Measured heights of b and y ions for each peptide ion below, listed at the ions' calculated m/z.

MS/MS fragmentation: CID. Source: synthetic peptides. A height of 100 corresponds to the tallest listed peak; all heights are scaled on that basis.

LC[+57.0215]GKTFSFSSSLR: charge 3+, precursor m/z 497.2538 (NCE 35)
175.119 2 y1
230.123 1 b4²⁺
231.637 1 y4²⁺
274.122 15 b2
275.153 6 y5²⁺
288.203 2 y2
331.143 1 b3
348.687 5 y6²⁺
354.181 2 b6²⁺
375.235 10 y3
392.203 2 y7²⁺
397.697 4 b7²⁺
459.238 4 b4
462.267 36 y4
471.231 9 b8²⁺
514.747 4 b9²⁺
516.261 1 y9²⁺
549.299 46 y5
558.263 1 b10²⁺
560.286 1 b5
580.309 1 y10²⁺
601.779 1 b11²⁺
608.820 100 y11²⁺
658.321 1 b12²⁺
688.835 51 y12²⁺
696.367 8 y6
707.354 5 b6
783.400 4 y7
794.387 7 b7
930.468 1 y8
941.455 4 b8
1028.487 1 b9
1031.516 2 y9
1115.519 1 b10
1202.551 1 b11

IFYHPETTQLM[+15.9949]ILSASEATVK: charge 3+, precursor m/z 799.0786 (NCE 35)
246.181 1 y2
261.160 3 b2
281.145 1 b4²⁺
347.229 8 y3
353.193 2 y7²⁺
394.192 1 b6²⁺
418.266 5 y4
424.223 1 b3
453.251 3 y9²⁺
495.240 4 b8²⁺
509.793 2 y10²⁺
547.309 17 y5
559.269 9 b9²⁺
561.282 5 b4
583.310 10 y11²⁺
634.341 39 y6
639.852 4 y12²⁺
658.335 6 b5
689.329 80 b11²⁺
703.882 14 y13²⁺
705.378 44 y7
745.871 100 b12²⁺
754.405 11 y14²⁺
787.377 30 b6
792.410 55 y8
845.929 15 b14²⁺
869.451 4 y16²⁺
881.448 15 b15²⁺
888.425 6 b7
905.494 45 y9
917.977 5 y17²⁺
986.506 10 y18²⁺
989.473 12 b8
989.485 12 b17²⁺
1018.578 16 y10
1025.004 8 b18²⁺
1068.038 15 y19²⁺
1075.527 15 b19²⁺
1117.531 19 b9
1125.062 6 b20²⁺
1141.572 5 y20²⁺
1165.613 5 y11
1230.615 4 b10
1278.697 1 y12
1377.651 3 b11
1406.756 1 y13
1490.735 1 b12
1507.804 1 y14
1603.819 1 b13

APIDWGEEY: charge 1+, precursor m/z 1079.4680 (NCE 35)
311.124 1 y2
397.208 12 b4
440.166 2 y3
497.188 2 y4
583.287 34 b5
640.309 13 b6
683.267 30 y5
769.352 51 b7
798.294 12 y6
898.394 100 b8
911.378 3 y7
1008.431 12 y8

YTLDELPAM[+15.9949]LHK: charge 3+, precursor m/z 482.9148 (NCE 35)
142.589 1 y2²⁺
147.113 1 y1
199.132 1 y3²⁺
265.118 14 b2
272.649 1 y4²⁺
284.172 1 y2
308.168 1 y5²⁺
356.694 11 y6²⁺
378.202 1 b3
397.256 1 y3
413.236 4 y7²⁺
493.229 1 b4
535.271 15 y9²⁺
544.291 1 y4
591.813 100 y10²⁺
615.328 2 y5
622.272 3 b5
642.337 24 y11²⁺
650.816 1 b11²⁺
712.381 13 y6
735.356 1 b6
825.465 1 y7
832.409 1 b7
903.446 1 b8
954.508 1 y8
1050.481 1 b9
1069.535 1 y9

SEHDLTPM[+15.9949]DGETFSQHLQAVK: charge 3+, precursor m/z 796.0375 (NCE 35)
235.088 1 b4²⁺
246.181 2 y2
317.218 8 y3
342.153 3 b6²⁺
348.214 6 y6²⁺
354.141 9 b3
412.243 2 y7²⁺
445.277 7 y4
455.759 8 y8²⁺
464.197 5 b8²⁺
469.168 22 b4
529.293 8 y9²⁺
550.222 8 b10²⁺
558.361 16 y5
579.817 26 y10²⁺
582.252 38 b5
614.743 6 b11²⁺
665.267 34 b12²⁺
672.849 17 y12²⁺
683.299 48 b6
695.420 28 y6
730.362 15 y13²⁺
738.801 10 b13²⁺
780.352 14 b7
782.317 10 b14²⁺
803.880 5 y14²⁺
823.478 6 y7
846.346 5 b15²⁺
852.406 100 y15²⁺
910.510 23 y8
971.418 14 b17²⁺
1016.986 59 y18²⁺
1035.447 15 b18²⁺
1042.415 14 b9
1057.579 15 y9
1085.515 11 y19²⁺
1099.436 4 b10
1150.037 1 y20²⁺
1158.627 10 y10
1228.479 7 b11
1287.669 3 y11
1329.526 6 b12
1344.691 5 y12
1459.718 1 y13
1476.595 2 b13
1563.627 1 b14
1606.753 1 y14
1691.685 1 b15

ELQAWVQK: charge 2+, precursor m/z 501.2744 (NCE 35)
147.113 7 y1
243.134 7 b2
275.171 16 y2
316.182 2 y5²⁺
371.193 13 b3
374.240 100 y3
380.211 24 y6²⁺
436.753 2 y7²⁺
442.230 5 b4
560.319 91 y4
628.309 4 b5
631.356 73 y5
727.377 4 b6
759.415 27 y6
855.436 10 b7
872.499 1 y7

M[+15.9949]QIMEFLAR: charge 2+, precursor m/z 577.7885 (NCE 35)
175.119 3 y1
246.156 8 y2
276.101 32 b2
318.179 1 y5²⁺
359.240 9 y3
383.699 1 y6²⁺
389.185 44 b3
440.241 1 y7²⁺
504.271 1 y8²⁺
506.309 23 y4
520.226 34 b4
635.351 24 y5
649.268 7 b5
766.392 100 y6
796.337 3 b6
879.476 71 y7
909.421 7 b7
980.458 5 b8
1007.534 3 y8

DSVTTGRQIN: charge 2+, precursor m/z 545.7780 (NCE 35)
203.066 3 b2
246.145 8 y2
294.167 1 y5²⁺
302.135 8 b3
344.690 1 y6²⁺
359.180 1 b7²⁺
374.203 5 y3
395.214 10 y7²⁺
403.182 22 b4
423.209 10 b8²⁺
444.749 20 y8²⁺
479.751 57 b9²⁺
488.265 3 y9²⁺
504.230 6 b5
530.305 9 y4
561.251 2 b6
587.326 57 y5
688.374 46 y6
717.353 11 b7
789.421 73 y7
845.411 30 b8
888.490 2 y8
958.495 100 b9
975.522 1 y9

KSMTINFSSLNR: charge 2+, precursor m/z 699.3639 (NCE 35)
216.134 2 b2
289.162 6 y2
338.178 3 b6²⁺
347.175 4 b3
362.193 1 y6²⁺
402.246 5 y3
419.214 1 y7²⁺
448.222 4 b4
455.229 1 b8²⁺
489.278 16 y4
526.280 7 y9²⁺
555.287 2 b10²⁺
561.307 15 b5
576.310 38 y5
612.308 4 b11²⁺
635.316 15 y11²⁺
675.349 13 b6
723.378 40 y6
822.418 7 b7
837.421 100 y7
909.450 5 b8
950.505 42 y8
996.482 3 b9
1051.553 38 y9
1109.566 17 b10
1182.594 30 y10
1223.609 6 b11
1269.626 69 y11

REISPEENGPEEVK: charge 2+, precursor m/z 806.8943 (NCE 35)
246.181 12 y2
286.151 8 b2
375.224 6 y3
399.235 16 b3
421.206 1 b7²⁺
451.217 2 y8²⁺
478.228 1 b8²⁺
486.267 56 b4
504.266 2 y4
506.738 5 b9²⁺
555.265 3 b10²⁺
564.264 1 y10²⁺
583.320 5 b5
601.319 17 y5
619.786 6 b11²⁺
658.341 30 y6
664.322 1 y12²⁺
684.307 23 b12²⁺
712.362 56 b6
733.842 12 b13²⁺
772.384 37 y7
841.405 62 b7
901.426 27 y8
955.448 59 b8
1012.469 55 b9
1030.469 4 y9
1109.522 6 b10
1127.521 29 y10
1214.554 15 y11
1238.565 38 b11
1327.638 7 y12
1367.607 100 b12
1456.680 8 y13
1466.676 50 b13

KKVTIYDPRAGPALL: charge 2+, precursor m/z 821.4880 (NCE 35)
257.197 1 b2
316.223 1 y3
356.266 1 b3
413.276 1 y4
455.261 1 y9²⁺
457.313 1 b4
470.297 1 y5
473.274 1 b8²⁺
541.334 1 y6
551.324 1 b9²⁺
570.397 6 b5
593.335 1 y11²⁺
615.354 1 b11²⁺
643.859 1 y12²⁺
693.393 1 y13²⁺
697.436 3 y7
699.399 2 b13²⁺
733.461 4 b6
755.941 14 b14²⁺
757.440 12 y14²⁺
794.488 100 y8
848.488 63 b7
909.515 3 y9
945.540 3 b8
1072.579 9 y10
1101.641 1 b9
1172.679 1 b10
1185.663 2 y11
1229.700 1 b11
1286.710 5 y12
1326.753 1 b12
1385.779 5 y13
1397.790 1 b13
1513.874 1 y14

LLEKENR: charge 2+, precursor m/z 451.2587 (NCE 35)
175.119 14 y1
227.175 31 b2
242.660 2 b4²⁺
273.653 3 y4²⁺
289.162 35 y2
338.175 24 y5²⁺
356.218 10 b3
364.203 4 b6²⁺
394.717 73 y6²⁺
418.204 33 y3
484.313 4 b4
546.299 34 y4
613.356 19 b5
675.342 100 y5
727.398 10 b6
788.426 9 y6